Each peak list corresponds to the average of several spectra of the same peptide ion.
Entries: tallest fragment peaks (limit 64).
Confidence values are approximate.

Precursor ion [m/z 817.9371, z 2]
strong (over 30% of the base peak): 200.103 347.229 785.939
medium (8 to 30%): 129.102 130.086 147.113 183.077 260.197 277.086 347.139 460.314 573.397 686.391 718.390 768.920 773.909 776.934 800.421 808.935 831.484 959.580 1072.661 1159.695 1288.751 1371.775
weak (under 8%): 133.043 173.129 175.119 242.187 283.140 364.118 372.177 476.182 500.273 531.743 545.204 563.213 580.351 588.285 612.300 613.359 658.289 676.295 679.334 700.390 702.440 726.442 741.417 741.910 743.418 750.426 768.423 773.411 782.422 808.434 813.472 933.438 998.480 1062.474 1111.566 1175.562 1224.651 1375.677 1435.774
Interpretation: AQM(ox)ESLKEELLSLK
Chance of being right: 0.99
Lower-ranked matches: none
Calculated mass: 1633.8597 Da; Matched intensity: 86%; Cleavages seen: 13 of 13; Source protein: Keratin, type I cuticular Ha3-II (KRT33B, Q14525); Organism: Homo sapiens; Residues whose order the peaks leave open: none
Fragment annotation: {"precursor-64^2": 785.939, "y3": 347.229, "b2": 200.103, "y12^2": 718.390, "y1": 147.113, "y8": 959.580, "y12-64^2": 686.391, "precursor-18^2": 808.935, "y2": 260.197, "y7": 831.484, "y10": 1159.695, "y1-18": 129.102, "b2-17": 183.077, "y4": 460.314, "y5": 573.397, "y13-17^2": 773.909, "y9": 1072.661, "y12-64": 1371.775, "b3": 347.139, "internal-M(ox)E": 277.086, "y1-17": 130.086, "y6": 702.440, "y7-18": 813.472, "y12": 1435.774, "b3-64": 283.140, "b4": 476.182, "b9": 1062.474, "b10": 1175.562, "b6": 676.295, "b6-18": 658.289, "b10-64": 1111.566, "y13^2": 782.422, "b10^2": 588.285, "b5": 563.213, "y13-64^2": 750.426, "y13-18^2": 773.411, "b12-18^2": 679.334, "b9-64": 998.480, "b6-64": 612.300, "b8": 933.438, "internal-EEL": 372.177, "y10^2": 580.351, "b5-18": 545.204, "y2-18": 242.187, "b12": 1375.677, "internal-M(ox)ES": 364.118, "internal-LKEE": 500.273, "b9^2": 531.743, "b11-64": 1224.651}

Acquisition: The sample comes from Homo sapiens. Precursor fragmentation: HCD.